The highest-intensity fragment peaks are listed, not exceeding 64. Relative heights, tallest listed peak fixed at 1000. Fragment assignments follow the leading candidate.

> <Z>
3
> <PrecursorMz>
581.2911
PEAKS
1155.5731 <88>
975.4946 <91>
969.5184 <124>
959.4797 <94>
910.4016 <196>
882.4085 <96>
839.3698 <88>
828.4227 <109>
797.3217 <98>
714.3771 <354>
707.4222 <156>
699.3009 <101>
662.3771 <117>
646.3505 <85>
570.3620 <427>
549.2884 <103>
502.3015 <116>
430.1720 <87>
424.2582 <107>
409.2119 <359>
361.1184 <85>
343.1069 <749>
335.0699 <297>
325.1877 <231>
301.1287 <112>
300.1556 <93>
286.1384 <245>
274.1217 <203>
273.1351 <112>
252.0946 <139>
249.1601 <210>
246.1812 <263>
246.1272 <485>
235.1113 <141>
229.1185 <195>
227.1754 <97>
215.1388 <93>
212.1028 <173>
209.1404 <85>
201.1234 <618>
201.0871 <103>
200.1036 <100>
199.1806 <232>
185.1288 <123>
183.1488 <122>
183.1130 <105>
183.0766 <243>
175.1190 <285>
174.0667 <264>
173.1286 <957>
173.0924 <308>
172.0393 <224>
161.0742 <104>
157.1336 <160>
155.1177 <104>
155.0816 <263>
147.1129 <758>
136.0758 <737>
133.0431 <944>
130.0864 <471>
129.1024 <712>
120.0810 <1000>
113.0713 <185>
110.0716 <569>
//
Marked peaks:
imm. H: 110.0716
imm. F: 120.0810
y1-H2O: 129.1024
y1-NH3: 130.0864
imm. C(cam): 133.0431
y1: 147.1129
a2: 173.0924
b2-H2O: 183.0766
b2: 201.0871
y2: 246.1812
LAD internal: 300.1556
PNI internal: 325.1877
b3-H2O: 343.1069
b3: 361.1184
PNIV internal: 424.2582
y5: 570.3620
y6: 707.4222
y8: 969.5184
y10: 1155.5731
Best match: EAC(cam)LLADFDHPNIVK (99%)
PTMs: carbamidomethylation on C3
Theoretical neutral mass: 1740.8505 Da
Precursor mass error: +0.6 ppm
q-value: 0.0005
Neutral mass: 1740.851 Da
Residues whose order the peaks leave open: E1-A2, A6-D7, F8-D9, P11-I13

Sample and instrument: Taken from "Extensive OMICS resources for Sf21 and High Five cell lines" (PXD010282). The study's record names Spodoptera frugiperda and Trichoplusia ni. Sample details: strain: Sf21; material: cells; extract: tryptic peptides, high pH reversed-phase prefractionated; method: MaxQuant Andromeda peak list, HCD FTMS. Enzymatic digestion was performed using trypsin. Fragments with a clear isotope pattern were recalculated as singly charged ions.